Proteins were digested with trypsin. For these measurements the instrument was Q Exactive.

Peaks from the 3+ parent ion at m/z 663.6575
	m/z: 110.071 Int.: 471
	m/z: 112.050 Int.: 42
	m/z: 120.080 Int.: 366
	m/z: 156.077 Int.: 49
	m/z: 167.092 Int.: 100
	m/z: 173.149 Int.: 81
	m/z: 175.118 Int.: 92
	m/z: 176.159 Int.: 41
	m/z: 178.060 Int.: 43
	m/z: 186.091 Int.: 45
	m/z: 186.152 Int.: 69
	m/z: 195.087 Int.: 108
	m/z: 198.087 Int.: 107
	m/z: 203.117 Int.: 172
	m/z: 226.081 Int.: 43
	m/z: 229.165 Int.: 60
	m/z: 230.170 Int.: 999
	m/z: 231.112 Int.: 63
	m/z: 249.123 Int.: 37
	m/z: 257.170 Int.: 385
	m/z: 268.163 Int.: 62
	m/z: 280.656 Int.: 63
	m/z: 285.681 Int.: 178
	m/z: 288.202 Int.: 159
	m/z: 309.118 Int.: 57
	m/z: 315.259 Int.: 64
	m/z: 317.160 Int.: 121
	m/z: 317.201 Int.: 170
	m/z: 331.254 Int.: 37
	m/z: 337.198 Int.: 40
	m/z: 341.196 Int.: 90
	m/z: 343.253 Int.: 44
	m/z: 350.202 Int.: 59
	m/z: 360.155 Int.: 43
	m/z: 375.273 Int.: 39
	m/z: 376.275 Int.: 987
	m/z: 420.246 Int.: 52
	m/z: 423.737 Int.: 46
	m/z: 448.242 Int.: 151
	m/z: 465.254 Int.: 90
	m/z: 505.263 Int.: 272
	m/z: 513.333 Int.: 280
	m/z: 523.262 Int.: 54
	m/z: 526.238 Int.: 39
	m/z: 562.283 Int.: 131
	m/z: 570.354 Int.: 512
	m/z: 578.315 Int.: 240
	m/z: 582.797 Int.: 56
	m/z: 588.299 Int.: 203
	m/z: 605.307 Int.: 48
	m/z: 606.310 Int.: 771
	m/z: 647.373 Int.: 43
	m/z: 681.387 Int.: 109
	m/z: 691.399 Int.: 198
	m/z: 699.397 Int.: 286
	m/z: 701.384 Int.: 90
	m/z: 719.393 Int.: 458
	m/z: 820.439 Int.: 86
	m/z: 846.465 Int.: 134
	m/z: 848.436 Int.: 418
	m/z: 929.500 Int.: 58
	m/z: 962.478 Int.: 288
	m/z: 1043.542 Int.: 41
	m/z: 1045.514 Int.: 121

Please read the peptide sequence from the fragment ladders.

Since the precursor at m/z 663.6575 has charge 3+, its neutral mass is 1987.951 Da.

The y-ion series, read from the C-terminus, with a start of 19.018 (water plus a proton):
y1 376.275: +357.257 = K(+229.16)
y2 513.333: +137.058 = H
y3 570.354: +57.021 = G
y4 699.397: +129.043 = E
y5 846.465: +147.068 = F
Step from the final y ion to the whole peptide (MH+): 1142.49 = unidentified residues

b ions, from the N-terminus, starting at a proton (1.007):
b1 317.201: +316.194 = S with the terminal +229.16
b2 448.242: +131.041 = M
b3 505.263: +57.021 = G
b4 606.310: +101.047 = T
b5 719.393: +113.083 = L/I
b6 848.436: +129.043 = E
b7 962.478: +114.042 = N

Joining the ladders at b 962.478 and y 846.465: 181.02 = T(+79.97)

For the matched peptide, [+229.1629]-SMGTLENT[+79.9663]FEGHK[+229.1629], the calculated mass is 1987.948 Da. The steps do not tell L from I, so the letters chosen there are not shown by the ladders.

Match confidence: secure, 99%
Fragment matches:
y1 376.275
y2 513.333
y2++ 257.170
y3 570.354
y3++ 285.681
y4 699.397
y4++ 350.202
y5 846.465
y5++ 423.737
b1 317.201
b2 448.242
b3 505.263
b4 606.310
b5 719.393
b6 848.436
b7 962.478
y4-H2O 681.387
y4-H2O++ 341.196
y6-H3PO4 929.500
y6-H3PO4++ 465.254
y7-H3PO4 1043.542
b4-H2O 588.299
b5-H2O 701.384
b8-H3PO4 1045.514
a2 420.246
a4 578.315
a5 691.399
a6 820.439
int(GH-CO) 167.092
int(GH) 195.087
immonium H 110.071
immonium F 120.080
tag ion 230.170